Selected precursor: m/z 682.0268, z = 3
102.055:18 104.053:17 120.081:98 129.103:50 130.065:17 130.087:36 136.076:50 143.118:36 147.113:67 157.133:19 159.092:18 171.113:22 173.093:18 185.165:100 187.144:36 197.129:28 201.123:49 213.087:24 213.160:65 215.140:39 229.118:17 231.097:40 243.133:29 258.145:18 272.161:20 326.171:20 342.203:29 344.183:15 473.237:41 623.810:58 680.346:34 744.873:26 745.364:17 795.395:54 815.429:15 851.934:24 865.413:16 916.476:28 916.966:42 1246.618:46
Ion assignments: 102.055 [E immonium], 104.053 [M immonium], 129.103 [y1-H2O+], 130.087 [y1-NH3+], 143.118 [internal GI-CO], 147.113 [y1+], 171.113 [internal GI], 185.165 [a2+], 187.144 [internal IT-CO], 197.129 [internal IT-H2O], 213.087 [internal PD], 213.160 [b2+], 215.140 [internal IT], 231.097 [internal TE], 243.133 [internal LE], 258.145 [y2-H2O+], 272.161 [internal GIT], 326.171 [internal LPD], 342.203 [b3+], 344.183 [internal EIT], 623.810 [y11++], 680.346 [y12++], 744.873 [y13++], 745.364 [y6-H2O+], 795.395 [y14++], 851.934 [y15++], 1246.618 [y11+]
Leading candidate: VLEITELPDGITRMEAEK (confidence 90%)
Formula: C88H150N22O31S
Calculated mass: 2043.0558 Da
Bond coverage: 7 of 17
Organism: Homo sapiens
Neutral mass: 2043.059 Da

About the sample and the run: The sample under study is from Homo sapiens. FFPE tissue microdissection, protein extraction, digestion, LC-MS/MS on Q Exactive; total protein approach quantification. The sample: material: colorectal tissue, microdissected cells (FFPE); clinical group: cancer. Peptides were produced with trypsin as the protease. How were the ions fragmented? By HCD.